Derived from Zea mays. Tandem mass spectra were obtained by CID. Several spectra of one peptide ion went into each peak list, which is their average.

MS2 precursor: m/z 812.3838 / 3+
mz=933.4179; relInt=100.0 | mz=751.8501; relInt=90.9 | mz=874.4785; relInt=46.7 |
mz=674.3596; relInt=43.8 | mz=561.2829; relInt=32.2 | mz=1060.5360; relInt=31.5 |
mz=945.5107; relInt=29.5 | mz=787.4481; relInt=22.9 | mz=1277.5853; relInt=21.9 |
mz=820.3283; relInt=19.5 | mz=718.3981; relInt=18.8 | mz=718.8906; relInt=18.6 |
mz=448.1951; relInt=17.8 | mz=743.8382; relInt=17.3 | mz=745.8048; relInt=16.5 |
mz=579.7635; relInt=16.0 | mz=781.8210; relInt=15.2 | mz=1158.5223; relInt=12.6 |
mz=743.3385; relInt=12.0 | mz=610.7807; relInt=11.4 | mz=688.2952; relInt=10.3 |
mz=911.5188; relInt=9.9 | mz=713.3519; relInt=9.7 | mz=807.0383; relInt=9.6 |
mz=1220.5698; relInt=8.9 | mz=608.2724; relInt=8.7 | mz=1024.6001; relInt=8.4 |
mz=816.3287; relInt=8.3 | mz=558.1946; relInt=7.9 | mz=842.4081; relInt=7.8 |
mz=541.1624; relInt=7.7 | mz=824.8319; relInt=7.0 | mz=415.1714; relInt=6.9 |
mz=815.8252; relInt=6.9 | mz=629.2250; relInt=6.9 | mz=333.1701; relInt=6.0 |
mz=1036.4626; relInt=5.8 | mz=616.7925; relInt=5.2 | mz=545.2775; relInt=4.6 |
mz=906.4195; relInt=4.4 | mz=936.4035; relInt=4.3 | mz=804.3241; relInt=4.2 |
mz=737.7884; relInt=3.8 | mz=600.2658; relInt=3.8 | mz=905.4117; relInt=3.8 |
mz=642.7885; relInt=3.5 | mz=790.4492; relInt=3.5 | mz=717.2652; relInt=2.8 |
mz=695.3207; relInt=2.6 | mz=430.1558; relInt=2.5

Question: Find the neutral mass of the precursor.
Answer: 2434.130 Da. Working: subtract the proton mass 1.00728 from the m/z, then multiply by 3.

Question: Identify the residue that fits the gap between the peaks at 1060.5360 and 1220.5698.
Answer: Difference 160.0338, in line with cysteine (C) with carbamidomethylation (residue mass 160.0306).

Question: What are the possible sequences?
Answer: {"IFFHDC(+57.02)LPQGC(+57.02)DASILLDGEK": 0.99}

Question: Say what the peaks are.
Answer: 333.1701 y3; 415.1714 int(LDGE); 448.1951 y4; 545.2775 b4; 558.1946 int(PQGC(+57.02)D); 561.2829 y5; 579.7635 b9^2; 608.2724 b10^2; 610.7807 y11^2; 629.2250 int(PQGC(+57.02)DA); 674.3596 y6; 688.2952 b11^2; 743.3385 y14-NH3^2; 743.8382 y14-NH3^2+i; 745.8048 b12^2; 751.8501 y14^2; 787.4481 y7; 815.8252 b14-H2O^2; 816.3287 b14-NH3^2; 820.3283 b6; 824.8319 b14^2; 874.4785 y8; 905.4117 a7; 933.4179 b7; 945.5107 y9; 1060.5360 y10; 1158.5223 b9; 1220.5698 y11; 1277.5853 y12

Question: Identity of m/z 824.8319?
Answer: Assignment for m/z 824.8319: b14^2, i.e. the first 14 residues (IFFHDCLPQGCDAS), charge 2+.

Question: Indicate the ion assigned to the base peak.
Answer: The annotation at m/z 933.4179 is b7, which stands for the first 7 residues (IFFHDCL), charge 1+.

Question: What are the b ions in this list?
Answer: b4, b6, b7, b9, b10, b11, b12 and b14.

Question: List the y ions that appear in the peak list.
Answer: y3, y4, y5, y6, y7, y8, y9, y10, y11, y12 and y14.